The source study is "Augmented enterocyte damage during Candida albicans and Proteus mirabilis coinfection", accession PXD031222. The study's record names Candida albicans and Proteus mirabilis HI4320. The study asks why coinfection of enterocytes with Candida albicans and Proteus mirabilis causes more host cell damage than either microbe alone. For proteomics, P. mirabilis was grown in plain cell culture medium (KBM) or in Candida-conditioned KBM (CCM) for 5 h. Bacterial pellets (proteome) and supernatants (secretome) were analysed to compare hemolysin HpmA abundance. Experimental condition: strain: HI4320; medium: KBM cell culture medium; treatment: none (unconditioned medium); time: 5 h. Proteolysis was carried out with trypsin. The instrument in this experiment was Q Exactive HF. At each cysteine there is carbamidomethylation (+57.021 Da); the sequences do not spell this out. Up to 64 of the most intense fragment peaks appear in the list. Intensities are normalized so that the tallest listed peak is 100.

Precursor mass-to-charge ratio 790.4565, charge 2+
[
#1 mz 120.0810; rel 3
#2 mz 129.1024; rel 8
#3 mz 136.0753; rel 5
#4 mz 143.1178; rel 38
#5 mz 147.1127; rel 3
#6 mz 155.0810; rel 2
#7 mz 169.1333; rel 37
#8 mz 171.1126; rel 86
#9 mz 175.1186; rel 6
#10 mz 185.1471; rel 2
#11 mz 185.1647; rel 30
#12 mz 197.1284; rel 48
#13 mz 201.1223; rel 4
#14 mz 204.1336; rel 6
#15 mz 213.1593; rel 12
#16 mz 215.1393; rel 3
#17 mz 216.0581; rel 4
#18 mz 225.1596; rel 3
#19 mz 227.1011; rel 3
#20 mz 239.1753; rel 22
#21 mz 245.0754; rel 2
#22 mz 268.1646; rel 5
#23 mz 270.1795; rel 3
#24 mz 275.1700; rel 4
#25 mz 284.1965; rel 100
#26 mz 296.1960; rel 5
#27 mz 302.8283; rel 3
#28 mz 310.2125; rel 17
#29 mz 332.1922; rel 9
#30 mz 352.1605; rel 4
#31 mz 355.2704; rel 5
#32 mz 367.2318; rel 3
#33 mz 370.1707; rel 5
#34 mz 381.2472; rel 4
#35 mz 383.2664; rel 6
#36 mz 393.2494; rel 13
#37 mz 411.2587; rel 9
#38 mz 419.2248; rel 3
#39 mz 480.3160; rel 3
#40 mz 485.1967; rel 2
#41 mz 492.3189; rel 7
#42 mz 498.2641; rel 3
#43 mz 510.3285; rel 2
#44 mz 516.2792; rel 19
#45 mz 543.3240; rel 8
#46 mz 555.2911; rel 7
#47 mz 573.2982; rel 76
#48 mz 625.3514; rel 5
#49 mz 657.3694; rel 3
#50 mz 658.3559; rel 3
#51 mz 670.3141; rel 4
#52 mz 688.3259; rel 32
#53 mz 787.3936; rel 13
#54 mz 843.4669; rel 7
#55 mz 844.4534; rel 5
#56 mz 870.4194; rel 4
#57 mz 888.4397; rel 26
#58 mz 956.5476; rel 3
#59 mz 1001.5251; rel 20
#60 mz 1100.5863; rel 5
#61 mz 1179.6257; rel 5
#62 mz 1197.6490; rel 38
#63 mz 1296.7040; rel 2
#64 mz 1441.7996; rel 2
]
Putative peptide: AVIVPVITVDGPSGAGK (almost certain, 99%)
Elemental formula: C71H122N18O22
Error: +0.2 ppm
Bonds covered: 15 of 16
Organism: Proteus mirabilis
Peak labels:
[
#1 mz 120.0810; rel 3; label ?
#2 mz 129.1024; rel 8; label y1-H2O+
#3 mz 136.0753; rel 5; label ?
#4 mz 143.1178; rel 38; label a2+
#5 mz 147.1127; rel 3; label y1+
#6 mz 155.0810; rel 2; label int(GP)
#7 mz 169.1333; rel 37; label int(VP-CO)
#8 mz 171.1126; rel 86; label b2+
#9 mz 175.1186; rel 6; label ?
#10 mz 185.1471; rel 2; label ?
#11 mz 185.1647; rel 30; label ?
#12 mz 197.1284; rel 48; label int(VP)
#13 mz 201.1223; rel 4; label int(TV)
#14 mz 204.1336; rel 6; label y2+
#15 mz 213.1593; rel 12; label ?
#16 mz 215.1393; rel 3; label int(IT)
#17 mz 216.0581; rel 4; label ?
#18 mz 225.1596; rel 3; label ?
#19 mz 227.1011; rel 3; label ?
#20 mz 239.1753; rel 22; label ?
#21 mz 245.0754; rel 2; label ?
#22 mz 268.1646; rel 5; label ?
#23 mz 270.1795; rel 3; label ?
#24 mz 275.1700; rel 4; label y3+
#25 mz 284.1965; rel 100; label b3+
#26 mz 296.1960; rel 5; label int(VPV)
#27 mz 302.8283; rel 3; label ?
#28 mz 310.2125; rel 17; label int(IVP)
#29 mz 332.1922; rel 9; label y4+
#30 mz 352.1605; rel 4; label ?
#31 mz 355.2704; rel 5; label a4+
#32 mz 367.2318; rel 3; label ?
#33 mz 370.1707; rel 5; label int(PSGAG)
#34 mz 381.2472; rel 4; label ?
#35 mz 383.2664; rel 6; label b4+
#36 mz 393.2494; rel 13; label ?
#37 mz 411.2587; rel 9; label int(PVIT)
#38 mz 419.2248; rel 3; label y5+
#39 mz 480.3160; rel 3; label b5+
#40 mz 485.1967; rel 2; label ?
#41 mz 492.3189; rel 7; label ?
#42 mz 498.2641; rel 3; label y6-H2O+
#43 mz 510.3285; rel 2; label int(PVITV)
#44 mz 516.2792; rel 19; label y6+
#45 mz 543.3240; rel 8; label ?
#46 mz 555.2911; rel 7; label y7-H2O+
#47 mz 573.2982; rel 76; label y7+
#48 mz 625.3514; rel 5; label int(PVITVD)
#49 mz 657.3694; rel 3; label ?
#50 mz 658.3559; rel 3; label ?
#51 mz 670.3141; rel 4; label y8-H2O+
#52 mz 688.3259; rel 32; label y8+
#53 mz 787.3936; rel 13; label y9+
#54 mz 843.4669; rel 7; label ?
#55 mz 844.4534; rel 5; label ?
#56 mz 870.4194; rel 4; label ?
#57 mz 888.4397; rel 26; label y10+
#58 mz 956.5476; rel 3; label ?
#59 mz 1001.5251; rel 20; label y11+
#60 mz 1100.5863; rel 5; label y12+
#61 mz 1179.6257; rel 5; label y13-H2O+
#62 mz 1197.6490; rel 38; label y13+
#63 mz 1296.7040; rel 2; label y14+
#64 mz 1441.7996; rel 2; label ?
]
Another precursor seems to contribute: IVGDDEANIKENLISVNSPIAR, charge 3, m/z 789.75; its peaks: 175.1186: y1+, 213.1593: b2+, 270.1795: b3+, 543.3240: y5+, 657.3694: y6+, 843.4669: y8+, 956.5476: y9+